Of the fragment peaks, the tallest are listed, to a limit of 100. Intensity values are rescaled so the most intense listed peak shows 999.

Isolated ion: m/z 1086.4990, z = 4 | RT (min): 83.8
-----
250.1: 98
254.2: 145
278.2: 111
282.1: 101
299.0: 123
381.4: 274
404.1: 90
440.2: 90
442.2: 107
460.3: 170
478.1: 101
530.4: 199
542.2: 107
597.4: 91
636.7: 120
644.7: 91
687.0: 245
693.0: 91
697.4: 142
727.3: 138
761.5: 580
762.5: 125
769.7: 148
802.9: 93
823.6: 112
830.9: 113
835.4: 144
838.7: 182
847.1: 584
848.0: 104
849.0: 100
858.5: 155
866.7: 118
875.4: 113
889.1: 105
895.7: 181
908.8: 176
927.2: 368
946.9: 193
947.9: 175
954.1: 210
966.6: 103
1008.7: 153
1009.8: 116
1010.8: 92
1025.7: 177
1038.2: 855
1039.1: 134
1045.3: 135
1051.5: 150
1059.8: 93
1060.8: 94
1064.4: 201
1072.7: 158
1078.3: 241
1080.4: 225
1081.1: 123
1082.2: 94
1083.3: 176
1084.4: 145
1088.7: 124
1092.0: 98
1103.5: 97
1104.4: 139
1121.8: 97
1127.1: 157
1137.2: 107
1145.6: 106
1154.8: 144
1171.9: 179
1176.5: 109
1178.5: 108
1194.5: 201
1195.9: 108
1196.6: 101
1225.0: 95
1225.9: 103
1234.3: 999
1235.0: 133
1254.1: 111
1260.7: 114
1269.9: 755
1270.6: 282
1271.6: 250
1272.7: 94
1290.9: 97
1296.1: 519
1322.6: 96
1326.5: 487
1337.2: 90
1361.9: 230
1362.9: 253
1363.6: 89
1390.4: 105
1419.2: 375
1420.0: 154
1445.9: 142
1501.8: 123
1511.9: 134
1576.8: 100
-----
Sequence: EGIC[+57.0215]GSC[+57.0215]AMNIEGQNALAC[+57.0215]TMGIDEC[+57.0215]KTPDNALPFLTRK
Conf.: 99%
Formula: C178H292N52O62S6
Calculated mass: 4341.9619 Da
Precursor mass error: +1.2 ppm
Explained intensity: 34%
Cleavages seen: 14 of 38
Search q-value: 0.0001
Measured neutral mass: 4341.967 Da
Order not shown by the fragments: E1-C4, G5-A8, M9-N10, I11-E12, G13-N15, C19-T20, G22-D24, E25-D30, N31-L33, P34-L36, T37-K39
Explained peaks: 404.1 y3; 761.5 y6; 381.4 y6^2+; 1059.8 y9; 895.7 y15^2+; 1038.2 y18^2+; 1103.5 y19^2+; 1234.3 y21^2+; 1269.9 y22^2+; 1326.5 y23^2+; 1361.9 y24^2+; 460.3 b4; 835.4 b8; 1080.4 b10; 1322.6 b12; 282.1 b3-H2O; 442.2 b4-H2O; 847.1 y22^3+ or b16^2+; 762.5 y6 iso1

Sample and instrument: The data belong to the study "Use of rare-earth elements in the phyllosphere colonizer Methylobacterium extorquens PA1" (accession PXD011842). Species: Methylorubrum extorquens PA1. Sample conditions: strain: PA1; material: bacterial cells; setting: in planta (Arabidopsis thaliana phyllosphere). The digest was prepared with trypsin. Fragmentation was carried out by HCD, with Orbitrap Fusion as the instrument. The fragment scans are low resolution (about ±0.5 m/z).